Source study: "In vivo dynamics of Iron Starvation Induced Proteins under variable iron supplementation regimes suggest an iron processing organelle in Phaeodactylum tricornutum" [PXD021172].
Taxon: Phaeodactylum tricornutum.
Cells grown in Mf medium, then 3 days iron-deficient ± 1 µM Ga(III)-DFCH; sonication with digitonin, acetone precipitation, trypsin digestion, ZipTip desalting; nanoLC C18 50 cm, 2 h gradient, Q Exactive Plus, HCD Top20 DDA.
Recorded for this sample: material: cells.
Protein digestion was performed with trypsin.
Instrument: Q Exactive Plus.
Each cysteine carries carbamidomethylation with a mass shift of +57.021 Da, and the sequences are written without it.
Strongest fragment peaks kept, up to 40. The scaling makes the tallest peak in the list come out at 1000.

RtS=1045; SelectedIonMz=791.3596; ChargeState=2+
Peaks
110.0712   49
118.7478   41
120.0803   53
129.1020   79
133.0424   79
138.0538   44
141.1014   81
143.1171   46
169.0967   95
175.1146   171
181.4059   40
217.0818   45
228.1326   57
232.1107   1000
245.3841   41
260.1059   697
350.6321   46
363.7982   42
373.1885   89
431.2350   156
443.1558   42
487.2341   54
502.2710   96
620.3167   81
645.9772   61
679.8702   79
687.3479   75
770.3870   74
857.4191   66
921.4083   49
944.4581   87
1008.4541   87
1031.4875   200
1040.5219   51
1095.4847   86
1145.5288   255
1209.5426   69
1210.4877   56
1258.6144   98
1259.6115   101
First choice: CVLNSSSM(+15.99)GQANAAR (99%)
Modified residues: oxidation on M8; Chemical formula: C60H104N22O24S2; Theoretical neutral mass: 1580.7035 Da; Mass error: +0.7 ppm; Bond coverage: 8 of 14; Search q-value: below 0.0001; Organism: Phaeodactylum tricornutum; Measured neutral mass: 1580.705 Da; Residues whose order the peaks leave open: C1-V2, S7-M8, G9-Q10, N12-R15
Peak assignments:
431.2350	y4
502.2710	y5
687.3479	y7
921.4083	y9
1008.4541	y10
1095.4847	y11
1209.5426	y12
260.1059	b2
373.1885	b3
487.2341	b4
770.3870	y8-CH4SO
857.4191	y9-CH4SO
944.4581	y10-CH4SO
1031.4875	y11-CH4SO
1145.5288	y12-CH4SO
1258.6144	y13-CH4SO
133.0424	a1
232.1107	a2
228.1326	internal LN
1259.6115	y13-CH4SO M+1